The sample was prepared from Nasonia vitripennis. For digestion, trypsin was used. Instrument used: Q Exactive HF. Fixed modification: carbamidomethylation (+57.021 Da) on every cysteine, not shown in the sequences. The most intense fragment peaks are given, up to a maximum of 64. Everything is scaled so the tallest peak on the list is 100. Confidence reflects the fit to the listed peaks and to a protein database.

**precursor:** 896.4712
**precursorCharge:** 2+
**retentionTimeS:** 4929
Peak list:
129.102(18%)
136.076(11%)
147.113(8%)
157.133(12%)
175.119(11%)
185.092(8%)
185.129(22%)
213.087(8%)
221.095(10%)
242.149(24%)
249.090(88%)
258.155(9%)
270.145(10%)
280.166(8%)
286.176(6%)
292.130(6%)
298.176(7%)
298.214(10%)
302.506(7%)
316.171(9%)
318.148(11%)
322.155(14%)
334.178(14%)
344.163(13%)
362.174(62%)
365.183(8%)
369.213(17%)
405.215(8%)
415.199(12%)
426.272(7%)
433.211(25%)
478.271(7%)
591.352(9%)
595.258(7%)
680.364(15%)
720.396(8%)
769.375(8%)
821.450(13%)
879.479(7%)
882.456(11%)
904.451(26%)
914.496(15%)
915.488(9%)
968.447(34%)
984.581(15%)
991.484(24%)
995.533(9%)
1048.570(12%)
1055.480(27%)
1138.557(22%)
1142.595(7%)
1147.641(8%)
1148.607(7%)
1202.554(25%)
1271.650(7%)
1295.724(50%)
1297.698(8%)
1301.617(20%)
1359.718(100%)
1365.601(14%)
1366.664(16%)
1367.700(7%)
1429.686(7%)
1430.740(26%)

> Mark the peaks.
mz,ion
129.10,y1-H2O
147.11,y1
157.13,int. LA-CO
185.09,b2-CH4SO
185.13,int. LA
213.09,int. PD
221.10,a2
249.09,b2
286.18,int. TLA
298.18,b3-CH4SO
334.18,a3
344.16,b3-H2O
362.17,b3
365.18,y3
369.21,b4-CH4SO
405.22,a4
415.20,b4-H2O
433.21,b4
478.27,y4
591.35,y5
680.36,y12^2
720.40,y6
821.45,y7
1048.57,y9
1147.64,y10
1295.72,y12-CH4SO
1359.72,y12

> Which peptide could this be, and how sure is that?
M[Oxidation]TLAPDVNLTELIM[Oxidation]AK 0.90

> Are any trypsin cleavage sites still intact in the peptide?
None.

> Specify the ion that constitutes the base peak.
m/z 1359.718 is assigned as y12, that is, the last 12 residues (PDVNLTELIMAK), charge 1+.

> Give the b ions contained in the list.
b2, b3 and b4.